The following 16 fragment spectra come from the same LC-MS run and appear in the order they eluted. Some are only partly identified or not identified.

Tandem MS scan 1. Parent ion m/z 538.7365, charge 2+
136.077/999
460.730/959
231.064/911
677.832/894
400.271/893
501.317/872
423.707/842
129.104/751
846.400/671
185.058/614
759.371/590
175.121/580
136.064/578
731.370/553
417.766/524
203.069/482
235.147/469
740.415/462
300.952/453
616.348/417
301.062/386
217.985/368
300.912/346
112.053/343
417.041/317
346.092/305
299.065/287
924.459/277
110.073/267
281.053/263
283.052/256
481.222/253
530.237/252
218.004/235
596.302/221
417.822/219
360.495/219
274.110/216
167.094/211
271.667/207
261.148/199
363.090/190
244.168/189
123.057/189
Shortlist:
1) DDDDDTPKR (firm, 99%)
Matched peaks:
175.121 → y1
203.069 → a2
231.064 → b2
346.092 → b3
400.271 → y3
423.707 → y7++
481.222 → y8++
501.317 → y4
616.348 → y5
731.370 → y6
846.400 → y7

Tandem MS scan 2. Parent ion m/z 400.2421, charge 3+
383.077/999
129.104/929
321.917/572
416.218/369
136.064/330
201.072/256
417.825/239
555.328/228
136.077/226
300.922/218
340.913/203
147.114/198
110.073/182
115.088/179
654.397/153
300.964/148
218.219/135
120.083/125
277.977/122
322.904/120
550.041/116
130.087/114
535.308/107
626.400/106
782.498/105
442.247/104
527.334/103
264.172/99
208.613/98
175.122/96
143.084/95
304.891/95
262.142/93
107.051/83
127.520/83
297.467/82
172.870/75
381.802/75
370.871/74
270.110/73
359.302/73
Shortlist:
1) VREGIVKPGDK isolated at M+1 (firm, 99%)
Matched peaks:
129.104 → y1-H2O
130.087 → y1-NH3
147.114 → y1
208.613 → y4++
262.142 → y2
416.218 → y4
442.247 → b4
527.334 → a5
555.328 → b5
626.400 → a6
654.397 → b6
782.498 → b7

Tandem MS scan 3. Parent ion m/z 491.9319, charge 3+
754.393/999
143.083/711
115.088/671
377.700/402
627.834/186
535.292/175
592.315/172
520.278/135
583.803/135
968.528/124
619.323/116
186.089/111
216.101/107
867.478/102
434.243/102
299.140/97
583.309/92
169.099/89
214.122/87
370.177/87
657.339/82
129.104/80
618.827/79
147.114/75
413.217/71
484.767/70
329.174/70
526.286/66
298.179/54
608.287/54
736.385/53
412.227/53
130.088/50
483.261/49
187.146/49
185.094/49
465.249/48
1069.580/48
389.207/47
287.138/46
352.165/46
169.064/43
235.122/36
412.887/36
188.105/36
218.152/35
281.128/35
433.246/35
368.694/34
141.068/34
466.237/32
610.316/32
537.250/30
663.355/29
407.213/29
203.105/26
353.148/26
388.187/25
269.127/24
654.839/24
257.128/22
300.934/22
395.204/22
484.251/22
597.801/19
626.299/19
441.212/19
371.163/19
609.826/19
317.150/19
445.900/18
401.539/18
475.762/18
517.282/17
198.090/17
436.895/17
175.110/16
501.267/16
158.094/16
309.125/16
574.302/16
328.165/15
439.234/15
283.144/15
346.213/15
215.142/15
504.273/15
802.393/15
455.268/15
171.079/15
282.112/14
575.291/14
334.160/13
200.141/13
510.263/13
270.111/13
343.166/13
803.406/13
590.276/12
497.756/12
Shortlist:
1) QWRPWLTDLEK isolated at M+2 (fair, 65%)
Matched peaks:
129.104 → y1-H2O
130.088 → y1-NH3
147.114 → y1
368.694 → b5-H2O++
377.700 → b5++
434.243 → b6++
475.762 → b7-H2O++
484.767 → b7++
504.273 → y4
654.839 → b10-NH3++
663.355 → b10++
736.385 → b5-H2O
754.393 → b5
867.478 → b6
968.528 → b7

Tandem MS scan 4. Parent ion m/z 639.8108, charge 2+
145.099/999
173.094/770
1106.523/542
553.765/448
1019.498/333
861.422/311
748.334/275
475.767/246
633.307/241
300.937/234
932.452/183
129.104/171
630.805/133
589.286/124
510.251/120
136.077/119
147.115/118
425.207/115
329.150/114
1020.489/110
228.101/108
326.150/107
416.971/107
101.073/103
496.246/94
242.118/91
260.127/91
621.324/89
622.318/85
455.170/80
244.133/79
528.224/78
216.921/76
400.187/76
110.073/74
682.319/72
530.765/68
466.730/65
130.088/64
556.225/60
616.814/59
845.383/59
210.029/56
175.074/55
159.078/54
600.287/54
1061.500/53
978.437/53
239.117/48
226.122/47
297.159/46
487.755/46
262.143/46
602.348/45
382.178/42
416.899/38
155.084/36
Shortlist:
1) TASSAIDHAYS[Formyl]K (good, 90%)
Matched peaks:
110.073 → imm(H)
129.104 → y1-H2O
130.088 → y1-NH3
136.077 → imm(Y)
145.099 → a2
147.115 → y1
155.084 → b2-H2O
159.078 → int AS
173.094 → b2
175.074 → int SS
242.118 → b3-H2O
244.133 → y2-H2O
260.127 → b3
262.143 → y2
329.150 → b4-H2O
400.187 → b5-H2O
425.207 → y3
466.730 → y8++
496.246 → y4
510.251 → y9++
553.765 → y10++
589.286 → y11++
630.805 → parent-H2O++
633.307 → y5
748.334 → y6
861.422 → y7
932.452 → y8
1019.498 → y9
1106.523 → y10

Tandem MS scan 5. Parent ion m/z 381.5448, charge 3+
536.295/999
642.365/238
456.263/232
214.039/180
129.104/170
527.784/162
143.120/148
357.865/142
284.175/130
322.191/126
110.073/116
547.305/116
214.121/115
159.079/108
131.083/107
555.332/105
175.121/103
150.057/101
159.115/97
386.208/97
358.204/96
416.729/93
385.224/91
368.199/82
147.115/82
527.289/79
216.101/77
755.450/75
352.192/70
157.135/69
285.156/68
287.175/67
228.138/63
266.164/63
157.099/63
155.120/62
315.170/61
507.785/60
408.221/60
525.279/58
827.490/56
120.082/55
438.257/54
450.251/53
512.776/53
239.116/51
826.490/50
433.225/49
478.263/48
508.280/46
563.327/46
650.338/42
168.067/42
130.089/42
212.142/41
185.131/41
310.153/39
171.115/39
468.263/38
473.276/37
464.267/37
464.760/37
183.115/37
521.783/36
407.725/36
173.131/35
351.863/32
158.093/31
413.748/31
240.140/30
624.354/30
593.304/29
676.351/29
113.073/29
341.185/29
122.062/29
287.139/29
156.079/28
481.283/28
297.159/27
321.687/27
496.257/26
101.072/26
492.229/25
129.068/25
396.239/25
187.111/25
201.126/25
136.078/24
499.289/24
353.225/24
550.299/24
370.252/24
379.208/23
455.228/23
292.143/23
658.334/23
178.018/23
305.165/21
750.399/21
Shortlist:
1) AGSIRE[Dehydrated]PQFR (tentative, 60%)
2) AGS[Dehydrated]IREPQFR (speculative, 20%)
The doubt is over which residue is modified.
Matched peaks for the first candidate:
101.072 → a2
120.082 → imm(F)
129.068 → b2
158.093 → y1-NH3
175.121 → y1
216.101 → b3
305.165 → y2-NH3
322.191 → y2
357.865 → y9+++
407.725 → y6++
433.225 → y3-NH3
450.251 → y3
464.267 → y7++
468.263 → b5-NH3
507.785 → y8++
527.289 → y9-H2O++
527.784 → y9-NH3++
536.295 → y9++
547.305 → y4
658.334 → y5
676.351 → b7-NH3

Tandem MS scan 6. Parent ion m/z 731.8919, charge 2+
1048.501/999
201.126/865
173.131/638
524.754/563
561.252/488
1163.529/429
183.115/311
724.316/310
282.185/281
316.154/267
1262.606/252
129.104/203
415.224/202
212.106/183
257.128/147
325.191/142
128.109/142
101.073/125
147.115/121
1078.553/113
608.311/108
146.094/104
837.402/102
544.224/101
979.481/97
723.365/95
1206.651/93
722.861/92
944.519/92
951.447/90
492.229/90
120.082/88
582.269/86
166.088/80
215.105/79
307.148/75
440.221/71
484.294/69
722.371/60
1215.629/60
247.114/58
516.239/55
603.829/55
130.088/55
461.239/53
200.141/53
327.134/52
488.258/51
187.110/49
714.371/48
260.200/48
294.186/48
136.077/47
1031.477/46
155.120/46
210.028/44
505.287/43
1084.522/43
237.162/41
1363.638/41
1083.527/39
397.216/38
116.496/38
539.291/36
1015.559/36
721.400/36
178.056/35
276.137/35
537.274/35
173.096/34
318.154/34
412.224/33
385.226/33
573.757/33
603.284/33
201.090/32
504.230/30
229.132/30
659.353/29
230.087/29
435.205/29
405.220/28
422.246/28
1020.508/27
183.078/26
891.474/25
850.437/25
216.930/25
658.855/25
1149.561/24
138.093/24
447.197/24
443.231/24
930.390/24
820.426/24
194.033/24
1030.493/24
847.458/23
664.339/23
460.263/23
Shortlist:
1) [Carbamidomethyl]-AQKVEEIADQFK (speculative, 35%)
Matched peaks:
101.073 → a1
120.082 → imm(F)
129.104 → y1-H2O
130.088 → y1-NH3
147.115 → y1
229.132 → a2
257.128 → b2
294.186 → y2
385.226 → b3
405.220 → y3-NH3
422.246 → y3
484.294 → b4
537.274 → y4
603.829 → y10++
608.311 → y5
658.855 → y11-H2O++
659.353 → y11-NH3++
721.400 → y6
850.437 → y7
979.481 → y8
1078.553 → y9
1206.651 → y10

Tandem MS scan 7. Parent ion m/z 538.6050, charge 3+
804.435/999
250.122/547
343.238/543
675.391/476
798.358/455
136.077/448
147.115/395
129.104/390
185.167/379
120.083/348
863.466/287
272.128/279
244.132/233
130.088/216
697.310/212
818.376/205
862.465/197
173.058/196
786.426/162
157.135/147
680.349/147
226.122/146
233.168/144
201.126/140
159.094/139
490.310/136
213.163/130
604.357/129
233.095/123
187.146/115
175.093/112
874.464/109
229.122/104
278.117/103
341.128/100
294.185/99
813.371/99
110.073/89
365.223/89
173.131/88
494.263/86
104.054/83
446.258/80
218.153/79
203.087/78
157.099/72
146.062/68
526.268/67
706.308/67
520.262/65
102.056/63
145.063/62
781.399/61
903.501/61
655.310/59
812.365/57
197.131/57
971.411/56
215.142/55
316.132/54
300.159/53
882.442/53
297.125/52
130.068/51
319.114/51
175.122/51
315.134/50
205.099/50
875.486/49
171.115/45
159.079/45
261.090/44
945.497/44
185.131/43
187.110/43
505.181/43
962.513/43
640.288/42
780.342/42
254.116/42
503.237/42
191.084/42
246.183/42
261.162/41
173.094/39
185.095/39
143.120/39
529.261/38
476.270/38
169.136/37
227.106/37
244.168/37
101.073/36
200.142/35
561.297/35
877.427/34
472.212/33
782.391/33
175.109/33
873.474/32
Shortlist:
1) KWNQSSTTWEFAK isolated at M+1 (good, 90%)
Matched peaks:
101.073 → imm(Q)
102.056 → imm(E)
120.083 → imm(F)
129.104 → y1-H2O
130.088 → y1-NH3
147.115 → y1
159.094 → imm(W)
200.142 → y2-H2O
201.126 → y2-NH3
218.153 → y2
365.223 → y3
494.263 → y4
680.349 → y5
781.399 → y6
882.442 → y7

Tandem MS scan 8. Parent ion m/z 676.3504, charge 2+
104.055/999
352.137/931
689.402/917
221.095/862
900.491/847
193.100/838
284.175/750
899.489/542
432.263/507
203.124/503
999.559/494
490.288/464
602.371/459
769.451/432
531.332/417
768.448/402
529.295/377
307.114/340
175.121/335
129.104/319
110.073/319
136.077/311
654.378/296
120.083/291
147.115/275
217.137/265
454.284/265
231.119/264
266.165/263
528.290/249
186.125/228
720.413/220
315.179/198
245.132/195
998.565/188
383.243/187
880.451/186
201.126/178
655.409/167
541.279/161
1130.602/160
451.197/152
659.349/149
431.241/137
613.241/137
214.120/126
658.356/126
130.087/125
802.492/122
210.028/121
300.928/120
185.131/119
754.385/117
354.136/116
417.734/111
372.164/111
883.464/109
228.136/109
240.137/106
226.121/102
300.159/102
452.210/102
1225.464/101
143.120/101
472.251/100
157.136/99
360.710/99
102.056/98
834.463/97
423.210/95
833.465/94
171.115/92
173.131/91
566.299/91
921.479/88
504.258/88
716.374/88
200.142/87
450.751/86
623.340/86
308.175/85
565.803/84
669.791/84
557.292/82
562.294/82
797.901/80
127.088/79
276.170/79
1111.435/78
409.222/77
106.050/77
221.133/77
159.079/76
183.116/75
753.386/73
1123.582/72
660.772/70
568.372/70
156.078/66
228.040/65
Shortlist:
1) GYMVMNSIAVHK isolated at M+2 (firm, 99%)
Matched peaks:
104.055 → imm(M)
110.073 → imm(H)
129.104 → y1-H2O
130.087 → y1-NH3
136.077 → imm(Y)
147.115 → y1
193.100 → a2
221.095 → b2
266.165 → y2-H2O
284.175 → y2
308.175 → int AVH
352.137 → b3
383.243 → y3
454.284 → y4
768.448 → y7
769.451 → y7 isotope
899.489 → y8
900.491 → y8 isotope
998.565 → y9

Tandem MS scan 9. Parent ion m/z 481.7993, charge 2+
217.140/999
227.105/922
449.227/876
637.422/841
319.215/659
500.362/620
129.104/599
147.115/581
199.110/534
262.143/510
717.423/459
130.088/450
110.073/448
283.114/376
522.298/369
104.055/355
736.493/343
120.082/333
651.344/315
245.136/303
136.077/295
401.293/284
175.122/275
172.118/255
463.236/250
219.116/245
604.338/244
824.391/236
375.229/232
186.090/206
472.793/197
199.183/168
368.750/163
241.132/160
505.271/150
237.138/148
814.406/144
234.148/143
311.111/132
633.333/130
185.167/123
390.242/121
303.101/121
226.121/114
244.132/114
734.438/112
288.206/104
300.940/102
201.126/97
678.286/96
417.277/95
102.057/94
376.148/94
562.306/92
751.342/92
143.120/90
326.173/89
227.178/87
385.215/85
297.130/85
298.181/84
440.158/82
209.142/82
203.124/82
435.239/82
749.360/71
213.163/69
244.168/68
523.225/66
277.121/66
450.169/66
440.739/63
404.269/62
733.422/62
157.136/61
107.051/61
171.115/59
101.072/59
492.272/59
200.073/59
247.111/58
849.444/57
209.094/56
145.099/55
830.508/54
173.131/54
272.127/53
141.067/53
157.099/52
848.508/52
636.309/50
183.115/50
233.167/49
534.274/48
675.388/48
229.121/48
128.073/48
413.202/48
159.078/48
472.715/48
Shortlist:
1) [Delta:H(2)C(2)]-EAVHVILR (tentative, 50%)
Matched peaks:
102.057 → imm(E)
110.073 → imm(H)
128.073 → a1
175.122 → y1
199.110 → a2
209.094 → b2-H2O
227.105 → b2
288.206 → y2
298.181 → a3
319.215 → y5++
326.173 → b3
368.750 → y6++
401.293 → y3
404.269 → y7++
435.239 → a4
463.236 → b4
472.793 → parent-H2O++
500.362 → y4
562.306 → b5
637.422 → y5
675.388 → b6
736.493 → y6

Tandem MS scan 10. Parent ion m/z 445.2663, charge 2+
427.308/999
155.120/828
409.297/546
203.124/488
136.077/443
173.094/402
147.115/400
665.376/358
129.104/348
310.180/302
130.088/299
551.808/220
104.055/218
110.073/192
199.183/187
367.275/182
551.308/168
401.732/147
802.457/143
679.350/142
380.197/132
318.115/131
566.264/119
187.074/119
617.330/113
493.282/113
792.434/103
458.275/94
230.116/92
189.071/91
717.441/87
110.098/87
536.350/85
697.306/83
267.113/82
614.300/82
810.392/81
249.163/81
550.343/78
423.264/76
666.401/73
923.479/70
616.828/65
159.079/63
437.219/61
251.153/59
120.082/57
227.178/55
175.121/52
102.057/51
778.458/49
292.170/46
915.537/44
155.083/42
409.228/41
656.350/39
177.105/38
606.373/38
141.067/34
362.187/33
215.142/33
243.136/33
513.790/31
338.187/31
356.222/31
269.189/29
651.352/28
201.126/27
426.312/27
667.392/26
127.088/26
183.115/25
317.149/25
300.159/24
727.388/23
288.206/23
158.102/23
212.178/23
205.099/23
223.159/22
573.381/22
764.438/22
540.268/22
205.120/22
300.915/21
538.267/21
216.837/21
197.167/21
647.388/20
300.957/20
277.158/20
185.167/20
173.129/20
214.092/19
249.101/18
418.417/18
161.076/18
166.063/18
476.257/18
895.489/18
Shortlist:
1) KLLAFSGPG (speculative, 35%)
Matched peaks:
120.082 → imm(F)
155.083 → y2-H2O
173.094 → y2
230.116 → y3
317.149 → y4
426.312 → b4
573.381 → b5
717.441 → b7

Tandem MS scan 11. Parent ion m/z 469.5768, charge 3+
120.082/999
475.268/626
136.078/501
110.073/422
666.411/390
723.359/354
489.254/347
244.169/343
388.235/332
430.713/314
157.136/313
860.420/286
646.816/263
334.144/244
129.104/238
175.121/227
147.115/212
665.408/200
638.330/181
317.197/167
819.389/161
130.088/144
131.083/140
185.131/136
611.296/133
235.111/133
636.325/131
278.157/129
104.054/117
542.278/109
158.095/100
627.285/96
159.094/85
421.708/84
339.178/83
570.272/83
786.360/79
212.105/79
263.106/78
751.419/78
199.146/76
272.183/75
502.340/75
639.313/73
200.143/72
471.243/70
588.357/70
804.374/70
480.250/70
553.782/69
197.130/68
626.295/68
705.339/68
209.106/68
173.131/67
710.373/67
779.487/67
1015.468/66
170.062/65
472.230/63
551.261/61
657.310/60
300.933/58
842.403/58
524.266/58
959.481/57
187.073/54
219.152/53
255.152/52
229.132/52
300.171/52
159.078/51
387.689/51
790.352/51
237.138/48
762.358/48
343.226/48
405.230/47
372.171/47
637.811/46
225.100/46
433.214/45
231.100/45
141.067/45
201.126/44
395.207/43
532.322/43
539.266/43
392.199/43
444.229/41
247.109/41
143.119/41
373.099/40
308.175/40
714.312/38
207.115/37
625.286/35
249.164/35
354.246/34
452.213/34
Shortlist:
1) IADFVHSFPNMK isolated at M+1 (firm, 99%)
Matched peaks:
104.054 → imm(M)
110.073 → imm(H)
120.082 → imm(F)
129.104 → y1-H2O
130.088 → y1-NH3
147.115 → y1
157.136 → a2
185.131 → b2
278.157 → y2
334.144 → int ADF
372.171 → int HSF
392.199 → y3
421.708 → y7-H2O++
430.713 → y7++
433.214 → int ADFV
471.243 → y8-H2O++
472.230 → y4-NH3
480.250 → y8++
489.254 → y4
553.782 → y9++
611.296 → y10++
636.325 → y5
637.811 → y11-H2O++
646.816 → y11++
723.359 → y6
842.403 → y7-H2O
860.420 → y7
959.481 → y8

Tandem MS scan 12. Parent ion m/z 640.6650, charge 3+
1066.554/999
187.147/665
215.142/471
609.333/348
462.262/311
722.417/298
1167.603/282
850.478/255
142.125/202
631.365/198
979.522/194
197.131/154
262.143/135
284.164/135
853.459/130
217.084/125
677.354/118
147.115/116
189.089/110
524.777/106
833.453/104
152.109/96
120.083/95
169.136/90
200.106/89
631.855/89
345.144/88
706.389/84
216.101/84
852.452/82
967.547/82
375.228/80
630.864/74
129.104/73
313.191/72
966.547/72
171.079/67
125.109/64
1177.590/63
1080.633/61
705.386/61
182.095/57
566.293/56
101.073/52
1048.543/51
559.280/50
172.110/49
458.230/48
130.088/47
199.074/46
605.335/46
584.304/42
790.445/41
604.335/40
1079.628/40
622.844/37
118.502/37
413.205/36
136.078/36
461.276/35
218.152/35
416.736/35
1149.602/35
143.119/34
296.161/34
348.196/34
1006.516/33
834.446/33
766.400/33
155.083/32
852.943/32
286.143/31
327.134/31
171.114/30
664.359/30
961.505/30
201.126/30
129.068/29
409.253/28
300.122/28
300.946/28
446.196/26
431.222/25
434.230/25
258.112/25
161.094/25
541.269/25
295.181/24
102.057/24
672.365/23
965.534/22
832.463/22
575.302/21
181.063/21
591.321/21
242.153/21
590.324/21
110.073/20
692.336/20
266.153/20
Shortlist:
1) TNFTQHALSEISELNSK isolated at M+1 (good, 90%)
Matched peaks:
101.073 → imm(Q)
102.057 → imm(E)
110.073 → imm(H)
120.083 → imm(F)
129.104 → y1-H2O
130.088 → y1-NH3
147.115 → y1
199.074 → b2-NH3
216.101 → b2
348.196 → y3
461.276 → y4
590.324 → y5
664.359 → y12++
677.354 → y6
790.445 → y7
852.452 → y15++
1006.516 → y9

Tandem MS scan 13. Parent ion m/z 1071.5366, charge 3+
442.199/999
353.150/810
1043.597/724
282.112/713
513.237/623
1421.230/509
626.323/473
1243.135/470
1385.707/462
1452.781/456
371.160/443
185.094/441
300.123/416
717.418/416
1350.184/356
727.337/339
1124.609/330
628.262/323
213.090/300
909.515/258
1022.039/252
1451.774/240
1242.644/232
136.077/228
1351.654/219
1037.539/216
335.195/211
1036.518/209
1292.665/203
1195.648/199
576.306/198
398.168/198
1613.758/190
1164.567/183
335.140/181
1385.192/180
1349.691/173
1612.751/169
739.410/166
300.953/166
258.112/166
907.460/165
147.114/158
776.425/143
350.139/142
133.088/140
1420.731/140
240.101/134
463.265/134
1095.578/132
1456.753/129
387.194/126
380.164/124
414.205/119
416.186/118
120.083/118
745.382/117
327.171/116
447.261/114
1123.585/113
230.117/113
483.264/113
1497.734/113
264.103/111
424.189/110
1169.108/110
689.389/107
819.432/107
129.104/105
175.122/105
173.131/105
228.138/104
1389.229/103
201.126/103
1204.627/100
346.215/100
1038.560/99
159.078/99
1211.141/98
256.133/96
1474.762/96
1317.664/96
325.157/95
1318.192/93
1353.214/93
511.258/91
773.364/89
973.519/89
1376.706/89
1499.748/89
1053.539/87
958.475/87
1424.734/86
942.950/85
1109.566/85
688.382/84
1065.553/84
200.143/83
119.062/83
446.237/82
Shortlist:
1) DPSAAADVFM[Oxidation]FPHDQIGSLASQGLIYQSTK isolated at M+2 (firm, 99%)
Matched peaks:
120.083 → imm(F)
129.104 → y1-H2O
136.077 → imm(Y)
147.114 → y1
159.078 → int SA
173.131 → int SL-CO
185.094 → a2
201.126 → int SL
213.090 → b2
230.117 → int SAA
256.133 → int PSA
258.112 → int AAD
282.112 → b3-H2O
300.123 → b3
327.171 → int PSAA
335.195 → y3
353.150 → b4-H2O
371.160 → b4
414.205 → a5
424.189 → b5-H2O
442.199 → b5
513.237 → b6
626.323 → y5
628.262 → b7
689.389 → y13-H2O++
727.337 → b8
739.410 → y6
909.515 → y8
973.519 → y18++
1022.039 → y19++
1095.578 → y20++
1124.609 → y10
1169.108 → y21++
1195.648 → y11
1242.644 → y22++
1243.135 → y22++ isotope
1349.691 → y24++
1350.184 → y24++ isotope
1385.192 → y25++
1420.731 → y26++
1421.230 → y26++ isotope
1452.781 → y14
1499.748 → y28++

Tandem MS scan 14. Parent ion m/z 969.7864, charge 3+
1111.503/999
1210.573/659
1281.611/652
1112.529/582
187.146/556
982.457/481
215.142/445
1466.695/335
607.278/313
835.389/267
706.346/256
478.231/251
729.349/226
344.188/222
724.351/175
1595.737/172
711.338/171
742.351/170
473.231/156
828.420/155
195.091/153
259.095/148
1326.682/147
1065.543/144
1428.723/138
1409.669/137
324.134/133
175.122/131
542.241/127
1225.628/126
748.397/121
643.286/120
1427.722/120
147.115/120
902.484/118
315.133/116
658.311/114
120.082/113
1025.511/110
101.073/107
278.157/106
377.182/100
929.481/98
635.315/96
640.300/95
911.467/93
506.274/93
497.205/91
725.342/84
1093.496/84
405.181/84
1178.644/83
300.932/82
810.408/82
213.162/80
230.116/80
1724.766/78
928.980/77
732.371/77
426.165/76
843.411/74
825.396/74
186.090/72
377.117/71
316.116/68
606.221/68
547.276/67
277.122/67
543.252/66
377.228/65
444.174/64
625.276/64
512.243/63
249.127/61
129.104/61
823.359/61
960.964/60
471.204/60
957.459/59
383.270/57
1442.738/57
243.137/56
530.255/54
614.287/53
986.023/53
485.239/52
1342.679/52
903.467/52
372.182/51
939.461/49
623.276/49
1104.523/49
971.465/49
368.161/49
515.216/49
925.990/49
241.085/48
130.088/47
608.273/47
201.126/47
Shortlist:
1) GHEFATVTQNM[Oxidation]DMTTLSNYLEEVMK isolated at M+2 (tentative, 50%)
2) GHEFATVTQNMDM[Oxidation]TTLSNYLEEVMK isolated at M+2 (tentative, 45%)
The doubt is over which residue is modified.
Matched peaks for the first candidate:
101.073 → imm(Q)
120.082 → imm(F)
129.104 → y1-H2O
130.088 → y1-NH3
147.115 → y1
195.091 → b2
278.157 → y2
324.134 → b3
372.182 → int LEE
377.117 → int NM[Oxidation]D
377.228 → y3
471.204 → b4
506.274 → y4
542.241 → b5
543.252 → b10++
608.273 → b11-NH3++
625.276 → b6-H2O
635.315 → y5
643.286 → b6
724.351 → b7-H2O
742.351 → b7
748.397 → y6
825.396 → b8-H2O
843.411 → b8
911.467 → y7
971.465 → b9
1025.511 → y8
1112.529 → y9
1225.628 → y10
1326.682 → y11
1427.722 → y12
1428.723 → y12 isotope

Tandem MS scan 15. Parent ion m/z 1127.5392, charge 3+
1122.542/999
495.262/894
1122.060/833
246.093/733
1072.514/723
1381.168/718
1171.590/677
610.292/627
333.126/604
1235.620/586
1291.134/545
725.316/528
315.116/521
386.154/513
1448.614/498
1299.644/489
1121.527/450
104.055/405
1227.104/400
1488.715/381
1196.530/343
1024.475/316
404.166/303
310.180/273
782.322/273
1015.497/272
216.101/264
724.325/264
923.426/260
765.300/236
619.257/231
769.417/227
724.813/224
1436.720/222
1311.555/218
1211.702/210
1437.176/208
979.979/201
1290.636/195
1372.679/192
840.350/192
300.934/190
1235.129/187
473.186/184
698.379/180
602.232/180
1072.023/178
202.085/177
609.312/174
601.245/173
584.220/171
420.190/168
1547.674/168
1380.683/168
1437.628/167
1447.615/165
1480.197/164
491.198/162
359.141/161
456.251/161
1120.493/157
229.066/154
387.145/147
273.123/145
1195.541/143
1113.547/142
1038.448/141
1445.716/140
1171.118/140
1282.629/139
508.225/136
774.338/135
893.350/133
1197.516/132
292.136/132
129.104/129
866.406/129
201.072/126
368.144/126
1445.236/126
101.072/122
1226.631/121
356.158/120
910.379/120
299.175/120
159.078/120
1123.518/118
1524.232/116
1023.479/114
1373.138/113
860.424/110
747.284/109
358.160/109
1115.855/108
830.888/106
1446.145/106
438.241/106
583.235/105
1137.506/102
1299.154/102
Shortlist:
1) MNSASQYQQVVNALNALVHDGDALDDN[Deamidated]GQYK isolated at M+1 (good, 90%)
Matched peaks:
101.072 → imm(Q)
104.055 → imm(M)
129.104 → y1-H2O
159.078 → int SA
202.085 → int NS
216.101 → int SQ
229.066 → b2-NH3
246.093 → b2
273.123 → int NSA
292.136 → int QY
299.175 → int NAL
310.180 → y2
315.116 → b3-H2O
333.126 → b3
386.154 → b4-H2O
387.145 → b4-NH3
404.166 → b4
420.190 → int QYQ
438.241 → y3
473.186 → b5-H2O
491.198 → b5
495.262 → y4
601.245 → b6-H2O
602.232 → b6-NH3
610.292 → y5
619.257 → b6
724.813 → y13++
725.316 → y6
765.300 → b7-NH3
774.338 → y14++
782.322 → b7
830.888 → y15++
840.350 → y7
866.406 → y16++
893.350 → b8-NH3
910.379 → b8
923.426 → y17++
979.979 → y18++
1015.497 → y19++
1024.475 → y9
1038.448 → b9
1072.514 → y20++
1113.547 → y21-NH3++
1120.493 → b10-NH3
1121.527 → parent-NH3+++
1122.060 → y21++
1137.506 → b10
1171.590 → y22++
1196.530 → y11
1227.104 → y23-NH3++
1235.620 → y23++
1290.636 → y24-H2O++
1291.134 → y24-NH3++
1299.644 → y24++
1311.555 → y12
1372.679 → y25-NH3++
1381.168 → y25++
1448.614 → y13
1480.197 → y27-NH3++
1488.715 → y27++
1524.232 → y28++
1547.674 → y14

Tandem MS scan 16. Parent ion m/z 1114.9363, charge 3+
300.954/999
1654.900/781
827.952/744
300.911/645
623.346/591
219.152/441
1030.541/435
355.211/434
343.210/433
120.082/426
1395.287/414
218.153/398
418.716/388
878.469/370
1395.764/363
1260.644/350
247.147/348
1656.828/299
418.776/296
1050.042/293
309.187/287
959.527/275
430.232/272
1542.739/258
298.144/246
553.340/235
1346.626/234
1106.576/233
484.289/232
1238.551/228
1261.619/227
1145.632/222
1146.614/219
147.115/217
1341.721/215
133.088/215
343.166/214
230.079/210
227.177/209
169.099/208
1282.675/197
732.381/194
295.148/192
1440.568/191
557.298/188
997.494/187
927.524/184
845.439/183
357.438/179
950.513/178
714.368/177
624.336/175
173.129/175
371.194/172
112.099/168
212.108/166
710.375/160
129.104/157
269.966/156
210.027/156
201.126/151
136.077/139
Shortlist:
1) VFAGATNALNATINNLTPALLDDASQYLIHAK isolated at M+2 (tentative, 45%)
2) VFAGATNALNATINN[Deamidated]LTPALLDDASQYLIHAK isolated at M+1 (speculative, 20%)
3) VFAGATNALNATIN[Deamidated]NLTPALLDDASQYLIHAK isolated at M+1 (speculative, 20%)
The extra dalton could be deamidation or an isotope peak.
Matched peaks for the first candidate:
120.082 → imm(F)
129.104 → y1-H2O
136.077 → imm(Y)
147.115 → y1
201.126 → y2-NH3
218.153 → y2
219.152 → a2
247.147 → b2
355.211 → y3
714.368 → b8-H2O
732.381 → b8
827.952 → y15++
845.439 → b9
878.469 → y16++
959.527 → y8
1030.541 → b11
1260.644 → y11
1654.900 → y15

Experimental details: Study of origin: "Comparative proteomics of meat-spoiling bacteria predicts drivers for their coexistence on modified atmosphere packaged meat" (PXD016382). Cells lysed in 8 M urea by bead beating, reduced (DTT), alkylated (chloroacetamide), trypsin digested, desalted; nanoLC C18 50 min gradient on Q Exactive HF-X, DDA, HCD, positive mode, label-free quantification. The sample: material: bacterial cells; medium: meat simulation medium; time: exponential growth phase. The proteins were cleaved with trypsin. The instrument was Q Exactive HF-X, and the fragmentation method was HCD.